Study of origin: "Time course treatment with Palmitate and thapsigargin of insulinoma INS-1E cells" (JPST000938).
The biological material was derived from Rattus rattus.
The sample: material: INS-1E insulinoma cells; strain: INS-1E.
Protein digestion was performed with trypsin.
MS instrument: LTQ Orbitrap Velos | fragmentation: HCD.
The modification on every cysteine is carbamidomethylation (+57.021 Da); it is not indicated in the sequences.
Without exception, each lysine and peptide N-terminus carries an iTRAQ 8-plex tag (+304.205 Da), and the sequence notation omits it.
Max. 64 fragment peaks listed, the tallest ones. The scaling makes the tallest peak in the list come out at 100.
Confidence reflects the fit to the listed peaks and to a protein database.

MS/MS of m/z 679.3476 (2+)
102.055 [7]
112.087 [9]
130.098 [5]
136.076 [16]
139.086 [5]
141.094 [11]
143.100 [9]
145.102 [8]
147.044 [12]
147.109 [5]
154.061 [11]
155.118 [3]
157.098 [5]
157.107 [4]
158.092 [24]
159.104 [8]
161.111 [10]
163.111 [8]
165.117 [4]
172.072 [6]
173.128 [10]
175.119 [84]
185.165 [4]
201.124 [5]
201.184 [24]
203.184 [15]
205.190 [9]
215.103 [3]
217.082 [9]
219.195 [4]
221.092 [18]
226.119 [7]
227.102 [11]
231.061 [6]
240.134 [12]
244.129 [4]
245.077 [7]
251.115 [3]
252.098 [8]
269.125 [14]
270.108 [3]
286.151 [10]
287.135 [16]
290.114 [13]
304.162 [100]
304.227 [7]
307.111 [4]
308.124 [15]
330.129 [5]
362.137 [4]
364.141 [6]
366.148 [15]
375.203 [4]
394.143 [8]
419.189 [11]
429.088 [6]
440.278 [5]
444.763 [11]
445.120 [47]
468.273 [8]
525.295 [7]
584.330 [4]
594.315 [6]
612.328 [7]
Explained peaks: 175.119 y1; 304.162 y2; 419.189 y3; 468.273 b1; 525.295 b2; 612.328 b3; 157.107 y1-H2O; 158.092 y1-NH3; 286.151 y2-H2O; 287.135 y2-NH3; 594.315 b3-H2O; 440.278 a1; 584.330 a3; 330.129 VDD internal; 102.055 imm(E); 112.087 imm(R-NH3); 136.076 imm(Y)
Interpretation: YGSIVDDER [99%]
Chemical formula: C51[13C]7H92N15[15N]O21; Theoretical neutral mass: 1356.6828 Da; Intensity explained: 43%; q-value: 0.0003; Protein match: IQ motif containing GTPase activating protein 2 (Iqgap2, A0A8I6AM38); Protein positions: 14-22; Precursor neutral mass: 1356.681 Da; Order taken from the database: I4-D6